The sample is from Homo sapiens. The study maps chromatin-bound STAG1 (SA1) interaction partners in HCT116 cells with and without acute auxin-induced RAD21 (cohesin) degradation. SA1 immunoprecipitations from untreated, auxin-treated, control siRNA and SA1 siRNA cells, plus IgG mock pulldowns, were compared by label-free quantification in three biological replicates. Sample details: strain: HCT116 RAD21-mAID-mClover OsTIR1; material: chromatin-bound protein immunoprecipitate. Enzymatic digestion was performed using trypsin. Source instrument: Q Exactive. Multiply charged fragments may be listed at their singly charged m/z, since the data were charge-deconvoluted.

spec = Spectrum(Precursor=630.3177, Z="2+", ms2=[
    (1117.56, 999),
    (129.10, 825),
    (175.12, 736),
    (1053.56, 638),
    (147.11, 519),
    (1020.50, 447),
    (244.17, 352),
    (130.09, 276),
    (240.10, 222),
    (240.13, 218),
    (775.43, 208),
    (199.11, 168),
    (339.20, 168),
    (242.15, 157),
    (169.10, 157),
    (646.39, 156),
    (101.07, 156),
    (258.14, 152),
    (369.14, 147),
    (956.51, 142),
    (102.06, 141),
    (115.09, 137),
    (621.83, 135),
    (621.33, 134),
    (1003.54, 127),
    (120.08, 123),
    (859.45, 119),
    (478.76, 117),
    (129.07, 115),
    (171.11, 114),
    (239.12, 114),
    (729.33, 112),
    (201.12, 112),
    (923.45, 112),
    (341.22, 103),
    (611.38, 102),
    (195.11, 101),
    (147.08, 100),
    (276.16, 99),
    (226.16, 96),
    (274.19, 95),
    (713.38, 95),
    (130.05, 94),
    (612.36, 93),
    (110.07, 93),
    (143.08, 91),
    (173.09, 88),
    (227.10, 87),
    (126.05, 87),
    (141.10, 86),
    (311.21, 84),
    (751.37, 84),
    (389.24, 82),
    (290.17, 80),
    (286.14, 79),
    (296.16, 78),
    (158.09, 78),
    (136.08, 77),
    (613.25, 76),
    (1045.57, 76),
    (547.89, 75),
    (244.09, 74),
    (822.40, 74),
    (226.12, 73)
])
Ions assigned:
mz,ion
147.11,y1+ +K
276.16,y2+ +E
389.24,y3+ +I
751.37,y7+
822.40,y8+ +A
923.45,y9+ +T
1020.50,y10+ +P
1117.56,y11+ +P
143.08,b2+ +AA
240.13,b3+ +P
129.10,y1-H2O+
130.09,y1-NH3+
258.14,y2-H2O+
859.45,y9-CH4SO+
956.51,y10-CH4SO+
1053.56,y11-CH4SO+
115.09,a2+
296.16,int(PPT)
102.06,imm E
Potential peptides:
* AAPPTAGSM[Oxidation]AIEK: near certain, 99%
Formula: C53H90N14O19S; Mass error: -1.5 ppm; Matched intensity: 47%; Cleavages seen: 8 of 12; Protein: Small subunit processome component 20 homolog (UTP20, O75691); Protein positions: 454-466; Protein's organism: Homo sapiens; Measured neutral mass: 1258.621 Da